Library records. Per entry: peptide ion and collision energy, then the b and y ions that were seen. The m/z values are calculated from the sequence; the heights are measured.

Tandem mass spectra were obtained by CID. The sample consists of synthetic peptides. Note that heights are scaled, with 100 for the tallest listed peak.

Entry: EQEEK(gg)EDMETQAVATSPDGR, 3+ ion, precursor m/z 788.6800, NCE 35
```text
- 1562.628(2) = b12
- 1491.590(1) = b11
- 1262.484(4) = b9
- 1133.442(5) = b8
- 1102.549(1) = y11
- 1066.950(5) = b18++
- 1053.966(6) = y18++
- 1002.401(2) = b7
- 1001.501(4) = y10
- 989.445(1) = y17++
- 960.910(43) = b16++
- 924.923(2) = y16++
- 917.394(47) = b15++
- 887.374(7) = b6
- 873.442(20) = y9
- 866.870(47) = b14++
- 831.352(40) = b13++
- 803.854(10) = y15++
- 802.405(47) = y8
- 758.332(14) = b5
- 746.299(13) = b11++
- 739.333(3) = y14++
- 703.337(100) = y7
- 682.270(8) = b10++
- 632.300(72) = y6
- 631.746(3) = b9++
- 616.299(3) = y12++
- 567.224(1) = b8++
- 551.778(4) = y11++
- 531.252(63) = y5
- 516.194(3) = b4
- 501.254(5) = y10++
- 444.220(44) = y4
- 401.706(2) = y8++
- 387.151(1) = b3
- 352.172(1) = y7++
- 347.167(2) = y3
- 258.108(2) = b2
- 232.140(8) = y2
```

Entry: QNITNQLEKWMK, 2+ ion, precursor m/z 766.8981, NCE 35
```text
- 1386.683(40) = b11
- 1255.643(20) = b10
- 1177.603(80) = y9
- 1076.556(60) = y8
- 1069.564(20) = b9
- 962.513(20) = y7
- 941.469(40) = b8
- 834.454(40) = y6
- 721.370(60) = y5
- 702.869(60) = y11++
- 699.342(20) = b6
- 693.845(60) = b11++
- 645.847(40) = y10++
- 628.325(20) = b10++
- 592.328(100) = y4
- 589.305(40) = y9++
- 464.233(60) = y3
```

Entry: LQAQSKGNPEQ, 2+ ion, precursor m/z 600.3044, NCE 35
```text
- 1053.532(22) = b10
- 958.459(53) = y9
- 924.490(2) = b9
- 887.422(11) = y8
- 827.437(70) = b8
- 759.363(15) = y7
- 713.394(6) = b7
- 672.331(3) = y6
- 656.373(9) = b6
- 544.236(6) = y5
- 543.762(13) = y10++
- 527.270(100) = b10++
- 487.215(3) = y4
- 479.733(5) = y9++
- 462.749(6) = b9++
- 444.215(4) = y8++
- 441.246(9) = b4
- 414.222(3) = b8++
- 380.185(1) = y7++
- 373.172(42) = y3
- 357.201(6) = b7++
- 328.690(1) = b6++
- 313.187(6) = b3
- 276.119(1) = y2
- 242.150(24) = b2
```

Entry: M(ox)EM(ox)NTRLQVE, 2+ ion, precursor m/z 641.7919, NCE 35
```text
- 1135.523(4) = b9
- 1036.455(39) = b8
- 1006.499(10) = y8
- 908.396(18) = b7
- 859.463(7) = y7
- 795.312(16) = b6
- 745.420(5) = y6
- 568.265(100) = b9++
- 538.164(6) = b4
- 518.731(64) = b8++
- 503.753(4) = y8++
- 488.271(6) = y4
- 454.702(6) = b7++
- 430.235(1) = y7++
- 424.121(45) = b3
- 398.160(6) = b6++
- 375.187(3) = y3
- 277.085(5) = b2
- 247.129(13) = y2
```

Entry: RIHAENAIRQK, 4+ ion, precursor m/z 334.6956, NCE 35
```text
- 729.437(2) = y6
- 615.394(3) = y5
- 607.331(2) = b5
- 544.357(6) = y4
- 533.791(4) = y9++
- 531.302(5) = b9++
- 478.288(4) = b4
- 465.262(100) = y8++
- 431.272(16) = y3
- 429.743(27) = y7++
- 407.251(35) = b3
- 397.223(70) = b10+++
- 396.709(48) = b7++
- 365.222(24) = y6++
- 361.191(43) = b6++
- 356.197(16) = y9+++
- 354.537(11) = b9+++
- 310.510(16) = y8+++
- 308.200(5) = y5++
- 304.169(26) = b5++
- 275.171(2) = y2
- 272.682(3) = y4++
- 270.192(26) = b2
- 243.817(1) = y6+++
- 239.648(15) = b4++
- 204.129(39) = b3++
- 182.124(6) = y4+++
- 147.113(5) = y1
```

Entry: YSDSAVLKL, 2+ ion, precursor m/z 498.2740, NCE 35
```text
- 864.446(32) = b8
- 832.477(34) = y8
- 745.445(100) = y7
- 736.351(63) = b7
- 630.419(27) = y6
- 623.267(28) = b6
- 543.386(18) = y5
- 524.199(13) = b5
- 472.349(30) = y4
- 453.162(9) = b4
- 432.727(25) = b8++
- 373.281(33) = y3
- 366.130(11) = b3
- 260.197(43) = y2
- 251.103(34) = b2
```

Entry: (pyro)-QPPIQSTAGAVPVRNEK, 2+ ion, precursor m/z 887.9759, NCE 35
```text
- 1628.839(4) = b16
- 1499.797(1) = b15
- 1385.754(3) = b14
- 1356.723(3) = y13
- 1229.652(16) = b13
- 1228.664(24) = y12
- 1141.632(9) = y11
- 1040.585(13) = y10
- 1033.531(2) = b11
- 969.548(20) = y9
- 934.463(10) = b10
- 912.526(5) = y8
- 863.426(10) = b9
- 841.489(17) = y7
- 832.460(1) = y16++
- 814.923(1) = b16++
- 806.404(2) = b8
- 783.934(10) = y15++
- 742.421(100) = y6
- 735.367(1) = b7
- 678.865(5) = y13++
- 645.368(2) = y5
- 634.320(7) = b6
- 614.836(11) = y12++
- 547.287(23) = b5
- 546.299(8) = y4
- 419.229(7) = b4
- 390.198(4) = y3
```

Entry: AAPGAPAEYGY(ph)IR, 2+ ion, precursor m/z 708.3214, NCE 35
```text
- 1048.450(16) = y8
- 751.317(2) = y5
- 672.803(1) = y12++
- 665.325(2) = b8
- 637.284(100) = y11++
- 588.254(1) = y4
- 524.729(2) = y8++
- 368.193(5) = b5
```

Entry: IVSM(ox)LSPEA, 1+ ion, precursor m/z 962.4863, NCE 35
```text
- 873.439(70) = b8
- 849.402(1) = y8
- 750.334(29) = y7
- 744.396(7) = b7
- 663.302(4) = y6
- 647.343(100) = b6
- 560.311(21) = b5
- 516.266(39) = y5
- 447.227(11) = b4
- 403.182(8) = y4
- 316.150(8) = y3
```

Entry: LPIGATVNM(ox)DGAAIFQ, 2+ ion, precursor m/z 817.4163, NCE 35
```text
- 1487.756(18) = b15
- 1340.688(100) = b14
- 1310.604(4) = y13
- 1227.604(35) = b13
- 1182.546(2) = y11
- 1156.567(12) = b12
- 1085.530(2) = b11
- 1081.498(1) = y10
- 1028.508(2) = b10
- 982.430(11) = y9
- 913.481(2) = b9
- 868.387(1) = y8
- 766.446(2) = b8
- 721.352(2) = y7
- 652.403(8) = b7
- 606.325(1) = y6
- 553.334(1) = b6
- 478.266(5) = y4
- 452.287(2) = b5
- 407.229(7) = y3
- 324.228(1) = b3
- 294.145(41) = y2
```

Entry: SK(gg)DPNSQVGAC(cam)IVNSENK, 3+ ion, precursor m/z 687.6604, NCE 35
```text
- 1258.548(1) = b11
- 1190.583(10) = y11
- 1098.517(17) = b10
- 1091.515(74) = y10
- 1034.494(18) = y9
- 1027.480(8) = b9
- 970.459(47) = b8
- 963.456(55) = y8
- 957.934(51) = b17++
- 900.913(46) = b16++
- 871.390(37) = b7
- 866.402(40) = y16++
- 836.391(18) = b15++
- 808.888(35) = y15++
- 803.426(50) = y7
- 792.875(46) = b14++
- 743.332(11) = b6
- 735.854(98) = b13++
- 703.341(7) = y13++
- 690.342(1) = y6
- 659.825(22) = y12++
- 656.300(22) = b5
- 629.778(40) = b11++
- 595.795(44) = y11++
- 591.273(100) = y5
- 549.762(57) = b10++
- 546.261(36) = y10++
- 542.257(12) = b4
- 517.750(16) = y9++
- 514.244(18) = b9++
- 485.733(74) = b8++
- 482.232(35) = y8++
- 477.230(90) = y4
- 445.204(36) = b3
- 436.199(74) = b7++
- 402.217(8) = y7++
- 390.198(12) = y3
- 372.170(25) = b6++
- 345.674(3) = y6++
- 330.177(16) = b2
- 328.654(2) = b5++
- 296.140(1) = y5++
- 271.632(20) = b4++
- 261.156(21) = y2
- 223.106(1) = b3++
```

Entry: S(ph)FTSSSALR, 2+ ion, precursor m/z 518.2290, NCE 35
```text
- 868.452(1) = y8
- 861.339(13) = b8
- 748.255(7) = b7
- 721.384(77) = y7
- 677.218(5) = b6
- 620.336(100) = y6
- 590.186(10) = b5
- 533.304(51) = y5
- 503.154(51) = b4
- 446.272(60) = y4
- 434.730(10) = y8++
- 416.122(57) = b3
- 361.196(6) = y7++
- 359.240(20) = y3
- 315.074(47) = b2
- 288.203(32) = y2
- 267.156(1) = y5++
- 175.119(20) = y1
```

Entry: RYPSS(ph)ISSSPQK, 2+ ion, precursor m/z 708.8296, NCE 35
```text
- 1270.546(18) = b11
- 1260.551(5) = y11
- 1142.488(4) = b10
- 1097.487(71) = y10
- 1045.435(12) = b9
- 1000.435(13) = y9
- 958.403(3) = b8
- 913.403(7) = y8
- 871.371(11) = b7
- 784.339(4) = b6
- 746.404(59) = y7
- 671.255(9) = b5
- 635.777(14) = b11++
- 633.320(100) = y6
- 630.779(2) = y11++
- 549.247(2) = y10++
- 546.288(33) = y5
- 523.221(6) = b9++
- 504.257(14) = b4
- 500.721(2) = y9++
- 459.256(39) = y4
- 457.205(2) = y8++
- 436.189(2) = b7++
- 417.224(4) = b3
- 373.706(16) = y7++
- 372.224(84) = y3
- 320.172(66) = b2
- 275.171(8) = y2
```

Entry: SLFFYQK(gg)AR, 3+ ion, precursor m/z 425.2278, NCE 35
```text
- 779.416(2) = y5
- 537.280(100) = y7++
- 488.294(2) = y3
- 463.746(13) = y6++
- 390.212(6) = y5++
- 348.192(3) = b3
- 246.156(2) = y2
- 201.123(14) = b2
```